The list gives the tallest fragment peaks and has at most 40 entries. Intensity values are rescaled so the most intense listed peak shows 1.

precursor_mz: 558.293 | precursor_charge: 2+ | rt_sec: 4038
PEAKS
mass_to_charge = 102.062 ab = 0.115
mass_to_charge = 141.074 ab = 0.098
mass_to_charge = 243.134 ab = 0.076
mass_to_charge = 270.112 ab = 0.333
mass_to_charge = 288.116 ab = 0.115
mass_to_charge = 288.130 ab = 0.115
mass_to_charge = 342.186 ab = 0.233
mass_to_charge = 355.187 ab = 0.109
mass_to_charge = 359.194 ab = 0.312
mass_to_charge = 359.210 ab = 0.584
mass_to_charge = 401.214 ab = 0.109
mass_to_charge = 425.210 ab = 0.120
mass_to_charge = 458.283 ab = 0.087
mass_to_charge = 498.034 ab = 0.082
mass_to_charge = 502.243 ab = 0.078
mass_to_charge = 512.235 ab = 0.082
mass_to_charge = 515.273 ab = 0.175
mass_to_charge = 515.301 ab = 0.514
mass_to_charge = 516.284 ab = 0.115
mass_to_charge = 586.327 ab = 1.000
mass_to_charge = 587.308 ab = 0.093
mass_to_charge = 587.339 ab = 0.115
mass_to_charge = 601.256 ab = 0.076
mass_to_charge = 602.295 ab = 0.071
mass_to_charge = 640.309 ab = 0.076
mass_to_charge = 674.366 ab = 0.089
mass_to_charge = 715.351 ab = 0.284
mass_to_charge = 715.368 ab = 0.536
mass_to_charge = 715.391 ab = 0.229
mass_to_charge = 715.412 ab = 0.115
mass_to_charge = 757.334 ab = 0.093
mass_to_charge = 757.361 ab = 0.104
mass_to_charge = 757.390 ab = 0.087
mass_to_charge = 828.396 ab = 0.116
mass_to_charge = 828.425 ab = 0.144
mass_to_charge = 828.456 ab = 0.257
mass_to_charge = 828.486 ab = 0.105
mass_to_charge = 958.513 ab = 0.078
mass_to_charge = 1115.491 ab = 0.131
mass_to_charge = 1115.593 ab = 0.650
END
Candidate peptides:
1. GDNRSAGVPSR (medium, 80%)
2. none of these (very low, 20%)
Neutral mass: 1114.571 Da
Ion assignments: y3+ 359.21; y5+ 515.30; y6+ 586.33; b8+ 757.36

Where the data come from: Sample species: Mus musculus. Digested with trypsin. Tandem mass spectra were obtained on TripleTOF 5600.